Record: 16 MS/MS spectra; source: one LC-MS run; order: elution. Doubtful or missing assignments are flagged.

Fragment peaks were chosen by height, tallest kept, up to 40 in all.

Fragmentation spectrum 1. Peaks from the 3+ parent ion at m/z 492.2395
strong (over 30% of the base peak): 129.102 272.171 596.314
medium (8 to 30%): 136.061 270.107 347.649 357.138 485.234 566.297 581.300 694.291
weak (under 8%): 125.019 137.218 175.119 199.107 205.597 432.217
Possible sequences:
#1 KSPGDPAKPASS(ph)PR: 0.85
#2 KSPGDPAKPAS(ph)SPR: 0.05
Localization is not certain.
Protein's organism: Homo sapiens
Peak assignments, assuming the first: 272.17 is y2; 596.31 is y6-H3PO4; 270.11 is int. PGD; 694.29 is y6; 581.30 is y12-H3PO4 2+; 347.65 is y6 2+; 485.23 is b5; 357.14 is int. SPGD; 175.12 is y1; 199.11 is b2-NH3

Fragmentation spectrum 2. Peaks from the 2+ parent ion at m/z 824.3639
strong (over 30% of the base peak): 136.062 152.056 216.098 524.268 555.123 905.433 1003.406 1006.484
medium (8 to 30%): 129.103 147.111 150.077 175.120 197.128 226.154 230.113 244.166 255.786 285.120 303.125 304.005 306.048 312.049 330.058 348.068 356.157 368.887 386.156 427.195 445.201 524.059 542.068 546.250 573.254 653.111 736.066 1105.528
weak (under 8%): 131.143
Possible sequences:
#1 SQSAAVTPSSTTS(ph)STR: 0.20
#2 SQSAAVTPSSTTSS(ph)TR: 0.20
#3 SQSAAVTPSS(ph)TTSSTR: 0.15
#4 SQSAAVTPSSTTSST(ph)R: 0.10
Localization is not certain.
Peak assignments, assuming the first: 905.43 is y9-H3PO4; 1006.48 is y10-H3PO4; 1003.41 is y9; 216.10 is b2; 1105.53 is y11-H3PO4; 356.16 is b4-H2O; 427.20 is b5-H2O; 445.20 is b5; 285.12 is b3-H2O; 303.13 is b3; 175.12 is y1; 230.11 is int. SAA

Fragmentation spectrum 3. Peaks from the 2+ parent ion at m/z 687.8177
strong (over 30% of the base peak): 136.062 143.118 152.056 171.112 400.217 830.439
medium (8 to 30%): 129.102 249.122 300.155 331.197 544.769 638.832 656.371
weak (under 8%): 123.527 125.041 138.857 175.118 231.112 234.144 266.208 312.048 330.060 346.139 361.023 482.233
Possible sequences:
#1 AVEFSSGAKS(ph)PSK: 0.95
Protein's organism: Homo sapiens
Peak assignments: 171.11 is b2; 143.12 is a2; 400.22 is y4-H3PO4; 830.44 is y9-H3PO4; 300.16 is b3; 129.10 is y1-H2O; 638.83 is parent-H3PO4 2+; 331.20 is y3; 656.37 is y7-H3PO4; 234.14 is y2

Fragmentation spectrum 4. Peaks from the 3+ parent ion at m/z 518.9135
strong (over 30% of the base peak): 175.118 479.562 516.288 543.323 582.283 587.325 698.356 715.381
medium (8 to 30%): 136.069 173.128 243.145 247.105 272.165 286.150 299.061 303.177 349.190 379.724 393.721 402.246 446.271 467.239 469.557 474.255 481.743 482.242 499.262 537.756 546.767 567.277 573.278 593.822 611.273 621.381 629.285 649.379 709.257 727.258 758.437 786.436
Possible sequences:
#1 NKS(ph)TESLQANVQR: 0.55
#2 NKST(ph)ESLQANVQR: 0.40
Localization is not certain.
Protein's organism: Homo sapiens
Peak assignments, assuming the first: 587.33 is y5; 715.38 is y6; 516.29 is y4; 698.36 is y6-NH3; 175.12 is y1; 629.29 is b6-H3PO4; 303.18 is y2; 402.25 is y3; 727.26 is b6; 243.15 is b2; 709.26 is b6-H2O; 499.26 is y4-NH3; 286.15 is y2-NH3

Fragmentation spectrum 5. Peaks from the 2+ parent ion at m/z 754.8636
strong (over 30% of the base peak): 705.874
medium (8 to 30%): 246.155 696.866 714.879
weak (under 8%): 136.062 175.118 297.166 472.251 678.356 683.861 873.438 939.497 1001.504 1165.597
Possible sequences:
#1 RAS(ph)LQASTAAPEAR: 0.90
Protein's organism: Homo sapiens
Peak assignments: 705.87 is parent-H3PO4 2+; 246.16 is y2; 1165.60 is b12-H3PO4; 175.12 is y1; 297.17 is b3-H3PO4; 939.50 is b10-H3PO4; 873.44 is y9; 1001.50 is y10; 472.25 is y4

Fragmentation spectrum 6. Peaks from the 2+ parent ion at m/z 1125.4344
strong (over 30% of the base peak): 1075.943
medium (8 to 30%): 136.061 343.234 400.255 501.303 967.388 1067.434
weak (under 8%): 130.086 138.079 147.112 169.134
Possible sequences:
#1 FAS(ph)DDEHDEHDENGATGPVK: 0.85
#2 FASDDEHDEHDENGAT(ph)GPVK: 0.05
Localization is not certain.
Protein's organism: Homo sapiens
Peak assignments, assuming the first: 967.39 is y18-H3PO4 2+; 501.30 is y5; 400.26 is y4; 343.23 is y3; 147.11 is y1; 130.09 is y1-NH3

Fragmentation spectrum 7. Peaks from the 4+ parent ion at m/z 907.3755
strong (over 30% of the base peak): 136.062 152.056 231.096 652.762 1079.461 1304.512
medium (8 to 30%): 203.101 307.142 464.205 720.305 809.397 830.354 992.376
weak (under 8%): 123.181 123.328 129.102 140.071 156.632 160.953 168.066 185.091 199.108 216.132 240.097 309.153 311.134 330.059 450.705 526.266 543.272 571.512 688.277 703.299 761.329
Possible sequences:
#1 TEESKADS(ph)PPPSYPTQQAEQAPNTC(cam)EC(cam)HVC(cam)K: 0.90
Protein's organism: Homo sapiens
Peak assignments: 1304.51 is y10; 652.76 is y10 2+; 1079.46 is y18 2+; 231.10 is b2; 203.10 is a2; 830.35 is b8-H3PO4; 464.21 is b9-H3PO4 2+; 307.14 is y2; 992.38 is y7; 761.33 is b7; 703.30 is y5; 129.10 is y1-H2O; 688.28 is y11 2+; 543.27 is y4; 216.13 is int. SK; 185.09 is int. PS; 199.11 is int. PT

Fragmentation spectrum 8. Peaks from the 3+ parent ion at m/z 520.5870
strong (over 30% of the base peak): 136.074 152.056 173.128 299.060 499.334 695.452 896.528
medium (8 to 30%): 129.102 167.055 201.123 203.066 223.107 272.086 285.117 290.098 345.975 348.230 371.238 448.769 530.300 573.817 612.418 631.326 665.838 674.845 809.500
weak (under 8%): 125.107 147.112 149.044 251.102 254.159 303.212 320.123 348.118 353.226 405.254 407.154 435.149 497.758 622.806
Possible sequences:
#1 LSDSYSNT(ph)LPVRK: 0.99
Protein's organism: Homo sapiens
Peak assignments: 499.33 is y4; 896.53 is y8-H3PO4; 136.07 is immonium Y; 695.45 is y6-H3PO4; 173.13 is a2; 809.50 is y7-H3PO4; 612.42 is y5; 201.12 is b2; 674.85 is y12-H3PO4 2+; 573.82 is y10-H3PO4 2+; 223.11 is int. SY-CO; 530.30 is y9-H3PO4 2+; 203.07 is int. SD; 448.77 is y8-H3PO4 2+; 290.10 is int. SDS; 129.10 is y1-H2O; 631.33 is y11-H3PO4 2+; 272.09 is int. SDS-H2O; 348.23 is y6-H3PO4 2+; 405.25 is y7-H3PO4 2+; 251.10 is int. SY; 147.11 is y1; 303.21 is y2; 497.76 is y8 2+; 353.23 is int. PVR; 622.81 is y10 2+

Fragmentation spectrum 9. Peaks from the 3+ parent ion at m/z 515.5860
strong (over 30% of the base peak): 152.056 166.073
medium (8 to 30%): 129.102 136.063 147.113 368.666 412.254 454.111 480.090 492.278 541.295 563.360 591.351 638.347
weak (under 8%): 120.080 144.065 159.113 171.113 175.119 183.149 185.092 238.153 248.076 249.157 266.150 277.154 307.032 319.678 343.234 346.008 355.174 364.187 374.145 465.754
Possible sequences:
#1 KSYIVMSPES(ph)PVK: 0.99
Protein's organism: Homo sapiens
Peak assignments: 638.35 is y6-H3PO4; 591.35 is b5; 129.10 is y1-H2O; 412.25 is y4-H3PO4; 368.67 is y6 2+; 492.28 is b4; 541.30 is y5-H3PO4; 147.11 is y1; 343.23 is y3; 364.19 is int. SYI; 319.68 is y6-H3PO4 2+

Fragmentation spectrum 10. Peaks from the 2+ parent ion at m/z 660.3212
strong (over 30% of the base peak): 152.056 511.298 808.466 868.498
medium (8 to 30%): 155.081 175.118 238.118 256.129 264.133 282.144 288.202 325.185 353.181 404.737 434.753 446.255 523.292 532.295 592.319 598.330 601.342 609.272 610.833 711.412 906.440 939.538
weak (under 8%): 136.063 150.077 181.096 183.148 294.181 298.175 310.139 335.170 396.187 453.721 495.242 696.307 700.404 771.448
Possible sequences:
#1 ASPGTPLSPGS(ph)LR: 0.98
Protein's organism: Homo sapiens
Peak assignments: 808.47 is y8-H3PO4; 511.30 is y5-H3PO4; 238.12 is b3-H2O; 256.13 is b3; 598.33 is y6-H3PO4; 155.08 is int. PG; 906.44 is y8; 404.74 is y8-H3PO4 2+; 532.30 is y11-H3PO4 2+; 288.20 is y2; 609.27 is y5; 175.12 is y1; 711.41 is y7-H3PO4; 353.18 is int. PGTP; 696.31 is y6; 453.72 is y8 2+; 396.19 is b5-H2O; 298.18 is int. PLS; 495.24 is y9-H2O 2+

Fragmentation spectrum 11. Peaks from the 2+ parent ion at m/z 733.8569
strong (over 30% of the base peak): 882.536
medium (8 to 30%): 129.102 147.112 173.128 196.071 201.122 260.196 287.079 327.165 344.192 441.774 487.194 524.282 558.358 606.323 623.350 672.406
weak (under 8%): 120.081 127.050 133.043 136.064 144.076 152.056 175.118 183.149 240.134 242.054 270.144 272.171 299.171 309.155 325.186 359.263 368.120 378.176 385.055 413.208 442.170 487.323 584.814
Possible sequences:
#1 SLS(ph)GC(cam)PLNAQVIK: 0.98
Protein's organism: Homo sapiens
Peak assignments: 882.54 is y8; 487.19 is b5-H3PO4; 173.13 is a2; 147.11 is y1; 623.35 is int. PLNAQV; 672.41 is y6; 327.17 is b4-H3PO4; 524.28 is int. PLNAQ; 129.10 is y1-H2O; 201.12 is b2; 441.77 is y8 2+; 260.20 is y2; 558.36 is y5; 270.14 is b3-H3PO4; 325.19 is int. PLN; 133.04 is immonium C(cam); 299.17 is int. LNA; 487.32 is y4; 584.81 is y11-H3PO4 2+; 359.26 is y3; 385.06 is int. S(ph)GC(cam); 368.12 is b3

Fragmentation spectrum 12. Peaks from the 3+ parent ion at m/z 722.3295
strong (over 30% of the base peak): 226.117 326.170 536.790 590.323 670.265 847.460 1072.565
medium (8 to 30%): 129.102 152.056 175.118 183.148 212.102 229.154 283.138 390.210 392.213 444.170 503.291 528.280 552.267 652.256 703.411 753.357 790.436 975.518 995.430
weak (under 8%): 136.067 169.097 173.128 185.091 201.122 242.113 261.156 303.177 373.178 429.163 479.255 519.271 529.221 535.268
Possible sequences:
#1 SDTGT(ph)PEPLDPQGSLSLSQR: 0.50
#2 S(ph)DTGTPEPLDPQGSLSLSQR: 0.40
#3 SDT(ph)GTPEPLDPQGSLSLSQR: 0.05
Localization is not certain.
Protein's organism: Homo sapiens
Peak assignments, assuming the first: 847.46 is y8; 590.32 is y5; 670.27 is b7-H3PO4; 326.17 is int. PLD; 226.12 is int. PQ; 1072.57 is y10; 536.79 is y10 2+; 790.44 is y7; 703.41 is y6; 528.28 is y10-NH3 2+; 503.29 is y4; 995.43 is b10-H3PO4; 390.21 is y3; 444.17 is b5-H3PO4; 552.27 is int. PEPLD; 175.12 is y1; 975.52 is y9; 283.14 is int. PQG; 173.13 is int. SL-CO; 479.26 is y9-H2O 2+; 373.18 is y3-NH3; 201.12 is int. SL; 303.18 is y2

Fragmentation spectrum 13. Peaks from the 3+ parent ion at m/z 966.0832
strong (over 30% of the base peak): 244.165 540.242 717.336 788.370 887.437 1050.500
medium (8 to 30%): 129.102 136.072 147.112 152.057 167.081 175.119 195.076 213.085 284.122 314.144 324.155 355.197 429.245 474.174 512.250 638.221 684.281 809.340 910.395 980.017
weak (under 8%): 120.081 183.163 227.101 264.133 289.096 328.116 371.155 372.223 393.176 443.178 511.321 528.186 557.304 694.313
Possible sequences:
#1 FS(ph)PPEPGDTPTDEPDALYVAC(cam)QGQPK: 0.98
Protein's organism: Homo sapiens
Peak assignments: 540.24 is b5-H3PO4; 788.37 is y7; 1050.50 is y9; 887.44 is y8; 244.17 is y2; 717.34 is y6; 284.12 is int. EPG; 910.40 is b9-H3PO4; 213.09 is int. PD; 129.10 is y1-H2O; 809.34 is b8-H3PO4; 355.20 is y3-NH3; 147.11 is y1; 429.25 is y4; 324.16 is int. PPE; 474.17 is int. C(cam)QGQ; 638.22 is b5; 314.14 is int. QGQ; 694.31 is b7-H3PO4; 120.08 is immonium F; 557.30 is y5; 227.10 is int. PE; 372.22 is y3; 289.10 is int. C(cam)Q; 443.18 is int. PTDE; 371.16 is int. PGDT

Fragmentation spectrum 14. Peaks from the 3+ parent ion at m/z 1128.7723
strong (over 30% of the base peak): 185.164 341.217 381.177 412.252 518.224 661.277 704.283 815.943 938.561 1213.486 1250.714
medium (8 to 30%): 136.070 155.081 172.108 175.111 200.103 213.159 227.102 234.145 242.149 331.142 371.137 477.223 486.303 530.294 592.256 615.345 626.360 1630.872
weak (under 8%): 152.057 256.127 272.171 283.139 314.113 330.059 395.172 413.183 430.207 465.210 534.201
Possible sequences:
#1 VLQAMGYPTGFDADIEC(cam)MS(ph)SDEKS(ph)DNESK: 0.35
#2 VLQAMGYPTGFDADIEC(cam)MSS(ph)DEKS(ph)DNESK: 0.25
#3 VLQAMGY(ph)PTGFDADIEC(cam)MSSDEKS(ph)DNESK: 0.10
#4 VLQAMGYPT(ph)GFDADIEC(cam)MSSDEKS(ph)DNESK: 0.10
Localization is not certain.
Protein's organism: Homo sapiens
Peak assignments, assuming the first: 341.22 is b3; 412.25 is b4; 185.16 is a2; 661.28 is y6-H3PO4; 518.22 is int. PTGFD; 234.15 is y2; 213.16 is b2; 592.26 is y5; 331.14 is y6-H3PO4 2+; 534.20 is int. IEC(cam)M; 256.13 is int. PTG

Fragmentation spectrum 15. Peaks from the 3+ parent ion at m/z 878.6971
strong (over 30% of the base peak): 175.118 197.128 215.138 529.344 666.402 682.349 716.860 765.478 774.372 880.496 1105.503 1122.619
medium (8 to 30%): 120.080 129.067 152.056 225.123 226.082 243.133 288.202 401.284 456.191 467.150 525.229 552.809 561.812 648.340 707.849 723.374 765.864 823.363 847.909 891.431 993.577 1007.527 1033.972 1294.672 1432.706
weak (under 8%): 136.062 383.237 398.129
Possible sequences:
#1 EIENGNSFDS(ph)S(ph)GDELDVHQLLR: 0.85
#2 EIENGNS(ph)FDSS(ph)GDELDVHQLLR: 0.15
Localization is not certain.
Protein's organism: Homo sapiens
Peak assignments, assuming the first: 215.14 is a2; 666.40 is y5; 880.50 is y7; 529.34 is y4; 765.48 is y6; 175.12 is y1; 682.35 is y12-H3PO4 2+; 1122.62 is y9; 401.28 is y3; 225.12 is b2-H2O; 993.58 is y8; 1294.67 is y11; 243.13 is b2; 823.36 is y14-H3PO4 2+; 561.81 is y9 2+; 120.08 is immonium F; 525.23 is b5-H2O; 288.20 is y2; 552.81 is y9-H2O 2+; 383.24 is y6 2+

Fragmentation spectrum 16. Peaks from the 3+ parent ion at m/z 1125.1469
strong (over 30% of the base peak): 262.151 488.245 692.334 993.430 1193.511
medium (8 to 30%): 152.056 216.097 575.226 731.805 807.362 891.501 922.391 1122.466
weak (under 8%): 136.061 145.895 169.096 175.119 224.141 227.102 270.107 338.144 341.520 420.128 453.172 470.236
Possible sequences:
#1 SQLQALHIGLDS(ph)SS(ph)IGSGPGDAEADDGFPESR: 0.15
#2 SQLQALHIGLDS(ph)S(ph)SIGSGPGDAEADDGFPESR: 0.15
#3 SQLQALHIGLDS(ph)SSIGS(ph)GPGDAEADDGFPESR: 0.15
#4 SQLQALHIGLDSS(ph)S(ph)IGSGPGDAEADDGFPESR: 0.15
Localization is not certain.
Peak assignments, assuming the first: 488.25 is y4; 993.43 is y9; 692.33 is y6; 262.15 is y2; 1193.51 is y11; 922.39 is y8; 1122.47 is y10; 807.36 is y7; 216.10 is b2; 891.50 is b8; 731.81 is y14 2+; 227.10 is int. PE; 175.12 is y1; 470.24 is y4-H2O; 270.11 is int. PGD

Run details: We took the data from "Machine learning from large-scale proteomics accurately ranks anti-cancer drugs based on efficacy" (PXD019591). The origin of the sample is Homo sapiens. The digesting enzyme was trypsin. Analysis was carried out on Q Exactive Plus.